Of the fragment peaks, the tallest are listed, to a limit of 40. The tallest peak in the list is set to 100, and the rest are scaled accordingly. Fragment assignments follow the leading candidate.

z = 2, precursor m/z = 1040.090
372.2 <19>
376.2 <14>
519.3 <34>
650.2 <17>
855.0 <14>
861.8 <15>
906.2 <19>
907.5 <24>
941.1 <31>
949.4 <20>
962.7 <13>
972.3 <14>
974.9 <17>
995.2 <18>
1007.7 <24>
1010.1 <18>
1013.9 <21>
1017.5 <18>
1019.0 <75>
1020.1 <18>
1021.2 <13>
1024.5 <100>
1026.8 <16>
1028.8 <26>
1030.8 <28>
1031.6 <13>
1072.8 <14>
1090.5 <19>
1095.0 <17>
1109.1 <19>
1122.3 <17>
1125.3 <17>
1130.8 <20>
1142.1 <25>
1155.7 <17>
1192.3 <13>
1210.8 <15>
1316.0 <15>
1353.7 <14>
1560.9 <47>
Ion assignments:
y(1)	376.2
y(11)	1560.9
b(2)	372.2
b(3)	519.3
b(6)	907.5
y(8)-NH3	1155.7
b(7)-H2O	1017.5
First choice: [TMT6plex]-AAFPQYQPVVMLEK[TMT6plex]
Match confidence: 90%
Modifications: a TMT 6/10/11-plex tag on the N-terminus and a TMT 6/10/11-plex tag on K14
Elemental formula: C92[13C]8H157N19[15N]2O24S
Calculated monoisotopic mass: 2078.1640 Da
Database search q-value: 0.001
Source protein: Cell surface hyaluronidase CEMIP2 (CEMIP2, Q9UHN6)
Residues: 1029-1042
Organism: Homo sapiens

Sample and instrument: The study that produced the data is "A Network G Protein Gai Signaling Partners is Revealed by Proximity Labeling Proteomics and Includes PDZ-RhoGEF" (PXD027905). The sample derives from Homo sapiens. Digestion: trypsin. Recorded with CID fragmentation (instrument: Orbitrap Fusion). Low-resolution MS/MS; allow 0.5 m/z on fragment masses.